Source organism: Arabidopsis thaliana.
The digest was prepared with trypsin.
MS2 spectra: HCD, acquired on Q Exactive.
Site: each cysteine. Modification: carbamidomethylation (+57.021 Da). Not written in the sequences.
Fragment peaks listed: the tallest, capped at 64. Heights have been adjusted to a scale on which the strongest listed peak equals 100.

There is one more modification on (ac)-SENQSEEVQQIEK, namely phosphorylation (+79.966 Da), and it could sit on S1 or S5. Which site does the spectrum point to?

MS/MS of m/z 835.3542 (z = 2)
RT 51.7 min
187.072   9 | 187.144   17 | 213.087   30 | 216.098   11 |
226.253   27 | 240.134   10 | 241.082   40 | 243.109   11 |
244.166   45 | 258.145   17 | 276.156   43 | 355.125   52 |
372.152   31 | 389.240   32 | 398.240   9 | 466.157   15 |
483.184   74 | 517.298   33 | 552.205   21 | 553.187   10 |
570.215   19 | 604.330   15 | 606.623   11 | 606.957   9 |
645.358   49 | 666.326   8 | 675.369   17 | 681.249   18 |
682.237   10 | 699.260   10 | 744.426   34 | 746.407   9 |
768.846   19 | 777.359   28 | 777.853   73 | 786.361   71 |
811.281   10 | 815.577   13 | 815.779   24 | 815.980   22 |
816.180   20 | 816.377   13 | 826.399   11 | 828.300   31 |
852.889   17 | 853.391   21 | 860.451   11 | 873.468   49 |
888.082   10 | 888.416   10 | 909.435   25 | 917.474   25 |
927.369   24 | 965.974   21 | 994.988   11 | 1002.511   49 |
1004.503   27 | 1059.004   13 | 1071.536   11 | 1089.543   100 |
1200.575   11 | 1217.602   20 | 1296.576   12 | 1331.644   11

Assigned site S1: (ac)-S(ph)ENQSEEVQQIEK. Compatible with y9 at 1089.543, y10 at 1217.602 and y11 at 1331.644: S1. Not compatible: S5.

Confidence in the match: 99%
Marked peaks: 276.156: y2, 389.240: y3, 517.298: y4, 645.358: y5, 744.426: y6, 873.468: y7, 1002.511: y8, 1089.543: y9, 1217.602: y10, 1331.644: y11, 666.326: y11 2+, 258.145: y2-H2O, 1071.536: y9-H2O, 1200.575: y10-NH3, 241.082: b2-H3PO4, 355.125: b3-H3PO4, 483.184: b4-H3PO4, 570.215: b5-H3PO4, 699.260: b6-H3PO4, 828.300: b7-H3PO4, 927.369: b8-H3PO4, 1296.576: b11-H3PO4, 786.361: precursor-H3PO4 2+, 216.098: int QS, 243.109: int NQ, 372.152: int ENQ